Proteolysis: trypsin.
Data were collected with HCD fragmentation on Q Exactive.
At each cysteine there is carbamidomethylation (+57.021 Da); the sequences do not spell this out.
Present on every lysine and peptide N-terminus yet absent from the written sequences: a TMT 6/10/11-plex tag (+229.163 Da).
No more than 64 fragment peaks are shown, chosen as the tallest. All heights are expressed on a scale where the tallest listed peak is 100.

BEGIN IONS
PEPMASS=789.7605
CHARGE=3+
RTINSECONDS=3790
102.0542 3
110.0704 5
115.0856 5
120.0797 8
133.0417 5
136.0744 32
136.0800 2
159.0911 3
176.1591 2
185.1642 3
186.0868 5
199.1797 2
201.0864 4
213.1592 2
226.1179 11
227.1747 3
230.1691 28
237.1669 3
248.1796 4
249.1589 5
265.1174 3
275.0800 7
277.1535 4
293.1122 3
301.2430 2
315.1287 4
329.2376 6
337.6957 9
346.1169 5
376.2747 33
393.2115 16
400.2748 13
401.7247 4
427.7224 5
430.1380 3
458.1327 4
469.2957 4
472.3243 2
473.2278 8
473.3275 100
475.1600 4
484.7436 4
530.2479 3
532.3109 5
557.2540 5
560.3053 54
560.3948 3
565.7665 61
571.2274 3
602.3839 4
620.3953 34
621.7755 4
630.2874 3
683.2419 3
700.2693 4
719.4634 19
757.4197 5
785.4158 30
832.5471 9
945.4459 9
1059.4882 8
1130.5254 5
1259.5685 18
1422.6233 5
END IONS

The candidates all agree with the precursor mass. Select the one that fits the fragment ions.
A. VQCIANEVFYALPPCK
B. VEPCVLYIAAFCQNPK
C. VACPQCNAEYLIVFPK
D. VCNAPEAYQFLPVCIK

The answer is C. Tally of matched b and y ions: 2 for A, 4 for B, 15 for C and 2 for D.

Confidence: 0.99
Peaks accounted for: {"y1": 376.27, "y2": 473.33, "y2 2+": 237.17, "y3": 620.40, "y4": 719.46, "y5": 832.55, "b1": 329.24, "b2": 400.27, "b3": 560.31, "b5": 785.42, "b6": 945.45, "b7": 1059.49, "b8": 1130.53, "b9": 1259.57, "b10": 1422.62, "y3-H2O": 602.38, "a1": 301.24, "a3": 532.31, "a5": 757.42, "IV-CO internal": 185.16, "NA internal": 186.09, "LI-CO internal": 199.18, "AE internal": 201.09, "IV internal": 213.16, "PQ internal": 226.12, "LI internal": 227.17, "YL-CO internal": 249.16, "EY-CO internal": 265.12, "CN internal": 275.08, "YL internal": 277.15, "EY internal": 293.11, "NAE internal": 315.13, "CNA internal": 346.12, "CNAE internal": 475.16, "PQCNA internal": 571.23, "PQCNAE internal": 700.27, "immonium E": 102.05, "immonium F": 120.08, "immonium C(cam)": 133.04, "immonium Y": 136.07, "cleaved tag": 230.17}